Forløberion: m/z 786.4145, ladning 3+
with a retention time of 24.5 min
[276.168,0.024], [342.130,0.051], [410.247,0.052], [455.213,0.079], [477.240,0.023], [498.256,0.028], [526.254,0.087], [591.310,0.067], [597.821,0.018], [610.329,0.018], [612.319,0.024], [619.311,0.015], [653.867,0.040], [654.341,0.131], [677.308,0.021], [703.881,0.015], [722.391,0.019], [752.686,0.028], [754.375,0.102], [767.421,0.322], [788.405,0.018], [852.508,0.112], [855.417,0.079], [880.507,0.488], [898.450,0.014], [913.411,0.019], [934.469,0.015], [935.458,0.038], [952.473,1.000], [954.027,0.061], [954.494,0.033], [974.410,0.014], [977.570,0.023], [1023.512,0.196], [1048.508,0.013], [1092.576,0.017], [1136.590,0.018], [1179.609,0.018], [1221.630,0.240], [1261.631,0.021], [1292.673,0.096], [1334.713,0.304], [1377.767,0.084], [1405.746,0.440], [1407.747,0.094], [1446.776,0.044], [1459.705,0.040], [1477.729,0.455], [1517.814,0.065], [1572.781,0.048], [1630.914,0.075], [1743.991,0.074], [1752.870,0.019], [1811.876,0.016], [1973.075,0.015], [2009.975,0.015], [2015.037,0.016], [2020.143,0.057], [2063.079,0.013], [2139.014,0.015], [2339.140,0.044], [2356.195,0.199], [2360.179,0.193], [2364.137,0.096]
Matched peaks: 276.168 -> y2, 342.130 -> int(PDE), 410.247 -> b4, 455.213 -> int(IPDE), 526.254 -> int(PDELA), 591.310 -> y5, 654.341 -> b6, 754.375 -> y6, 767.421 -> b7, 852.508 -> a8, 855.417 -> y7, 880.507 -> b8, 934.469 -> y8-18, 935.458 -> y8-17, 952.473 -> y8, 977.570 -> b9, 1023.512 -> y9, 1092.576 -> b10, 1136.590 -> y10, 1221.630 -> b11, 1334.713 -> b12, 1405.746 -> b13, 1459.705 -> y13-18, 1477.729 -> y13, 1572.781 -> y14-18
Best hit: GRPVPM(ox)LIPDELAPTYSLDTR
Match confidence: very high, 99%
Alternatives: -
Formula: C104H169N27O33S; Calculated mass: 2356.2097 Da; Error: +5.1 ppm; Explained intensity: 72%; Bonds covered: 13 of 20; From protein: Echinoderm microtubule-associated protein-like 2 (Eml2, Q7TNG5); Position in protein: 27-47; Measured neutral mass: 2356.222 Da

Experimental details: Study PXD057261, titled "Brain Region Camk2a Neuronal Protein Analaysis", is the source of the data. Organism of origin: Mus musculus. Sample conditions: extract: BONCAT-labelled protein enrichment (DBCO beads). The proteins were cleaved with trypsin. The measurements were made on timsTOF Pro.